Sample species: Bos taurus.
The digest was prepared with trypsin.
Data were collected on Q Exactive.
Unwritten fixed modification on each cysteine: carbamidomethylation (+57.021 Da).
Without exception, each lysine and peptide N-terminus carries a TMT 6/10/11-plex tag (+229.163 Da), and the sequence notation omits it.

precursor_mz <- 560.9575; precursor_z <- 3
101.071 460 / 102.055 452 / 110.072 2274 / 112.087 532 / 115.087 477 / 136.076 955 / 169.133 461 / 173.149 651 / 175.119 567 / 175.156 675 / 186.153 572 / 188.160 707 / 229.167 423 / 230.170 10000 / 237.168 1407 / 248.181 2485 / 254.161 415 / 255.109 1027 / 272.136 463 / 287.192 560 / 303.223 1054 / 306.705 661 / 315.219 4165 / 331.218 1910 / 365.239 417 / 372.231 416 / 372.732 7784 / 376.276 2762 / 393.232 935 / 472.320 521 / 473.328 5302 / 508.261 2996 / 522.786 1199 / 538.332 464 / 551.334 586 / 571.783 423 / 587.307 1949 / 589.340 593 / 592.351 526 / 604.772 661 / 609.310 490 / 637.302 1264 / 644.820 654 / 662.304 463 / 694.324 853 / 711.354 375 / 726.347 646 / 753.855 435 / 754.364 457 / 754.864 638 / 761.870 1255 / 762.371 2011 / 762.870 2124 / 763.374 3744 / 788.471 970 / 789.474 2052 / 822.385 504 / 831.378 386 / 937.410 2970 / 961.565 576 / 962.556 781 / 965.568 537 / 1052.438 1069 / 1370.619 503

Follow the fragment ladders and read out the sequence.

From precursor m/z 560.9575 and charge 3+, the neutral mass comes to 1679.851 Da.

b series | from N-terminus | start H+ (1.007):
b1 393.232: +392.225 = Y with the terminal +229.16
b2 508.261: +115.029 = D
b3 637.302: +129.041 = E
b4 694.324: +57.022 = G
b5 822.385: +128.061 = Q
b6 937.410: +115.025 = D
b7 1052.438: +115.028 = D
Remainder from the last b ion to MH+ minus water: 610.41 = a gap of unknown composition

What the steps support is YDEGQDD<gap 610.41>; they leave the rest open.

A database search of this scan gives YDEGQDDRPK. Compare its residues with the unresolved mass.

610.41 = RPK[+229.1629] (calculated 610.412)
Whole peptide: calculated 1679.852 Da, measured 1679.851.

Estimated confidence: confident, 99%
Ions assigned:
  376.276 y1+
  473.328 y2+
  237.168 y2++
  315.219 y3++
  372.732 y4++
  522.786 y7++
  587.307 y8++
  644.820 y9++
  393.232 b1+
  508.261 b2+
  637.302 b3+
  694.324 b4+
  822.385 b5+
  937.410 b6+
  1052.438 b7+
  604.772 b8++
  306.705 y3-NH3++
  365.239 a1+
  609.310 a3+
  254.161 int. RP
  272.136 int. DR
  101.071 imm. Q
  102.055 imm. E
  112.087 imm. R-NH3
  136.076 imm. Y
  230.170 intact tag